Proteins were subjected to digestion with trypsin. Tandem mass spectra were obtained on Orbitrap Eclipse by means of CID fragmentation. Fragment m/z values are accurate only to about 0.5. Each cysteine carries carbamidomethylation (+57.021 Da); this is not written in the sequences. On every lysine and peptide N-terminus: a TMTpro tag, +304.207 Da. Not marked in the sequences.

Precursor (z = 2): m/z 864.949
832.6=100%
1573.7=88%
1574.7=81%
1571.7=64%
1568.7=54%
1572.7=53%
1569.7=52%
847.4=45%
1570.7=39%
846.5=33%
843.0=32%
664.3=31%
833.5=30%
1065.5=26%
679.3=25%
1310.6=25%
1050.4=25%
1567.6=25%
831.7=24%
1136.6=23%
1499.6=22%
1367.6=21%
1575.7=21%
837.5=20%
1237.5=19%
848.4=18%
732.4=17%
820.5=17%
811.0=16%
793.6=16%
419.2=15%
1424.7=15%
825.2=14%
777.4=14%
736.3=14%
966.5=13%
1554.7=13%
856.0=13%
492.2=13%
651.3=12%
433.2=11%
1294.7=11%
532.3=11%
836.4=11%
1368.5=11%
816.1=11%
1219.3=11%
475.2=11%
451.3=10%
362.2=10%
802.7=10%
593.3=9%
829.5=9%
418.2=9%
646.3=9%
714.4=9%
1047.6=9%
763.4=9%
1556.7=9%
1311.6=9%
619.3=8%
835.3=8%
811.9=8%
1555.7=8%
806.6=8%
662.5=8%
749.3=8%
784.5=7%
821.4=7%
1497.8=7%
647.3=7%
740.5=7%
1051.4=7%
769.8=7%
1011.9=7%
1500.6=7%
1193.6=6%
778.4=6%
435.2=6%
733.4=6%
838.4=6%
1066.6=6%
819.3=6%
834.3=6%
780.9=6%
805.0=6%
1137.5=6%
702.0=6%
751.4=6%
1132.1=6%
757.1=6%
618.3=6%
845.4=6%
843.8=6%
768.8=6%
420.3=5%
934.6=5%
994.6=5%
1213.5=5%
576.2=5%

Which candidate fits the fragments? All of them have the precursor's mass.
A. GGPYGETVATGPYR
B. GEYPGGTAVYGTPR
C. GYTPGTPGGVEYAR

Candidate A, GGPYGETVATGPYR. The b and y ion matches total 19 for A, 8 for B and 7 for C.

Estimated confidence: 99%
Explained peaks: 847.4 b6-H2O, 664.3 y6, 1065.5 b8, 679.3 b4, 1310.6 y12, 1050.4 y10, 1136.6 b9, 1367.6 y13, 837.5 a6, 1237.5 b10, 848.4 b6-H2O isotope, 419.2 b2, 736.3 b5, 966.5 b7, 1554.7 b13, 856.0 precursor-H2O++, 492.2 y4, 651.3 a4, 1294.7 b11, 1368.5 y13 isotope, 475.2 y4-NH3, 362.2 b1, 593.3 y5, 418.2 y3-NH3, 646.3 y6-H2O, 763.4 y7, 1311.6 y12 isotope, 1555.7 b13 isotope, 1051.4 y10 isotope, 435.2 y3, 1066.6 b8 isotope, 1137.5 b9 isotope, 420.3 b2 isotope, 1213.5 y11, 576.2 y5-NH3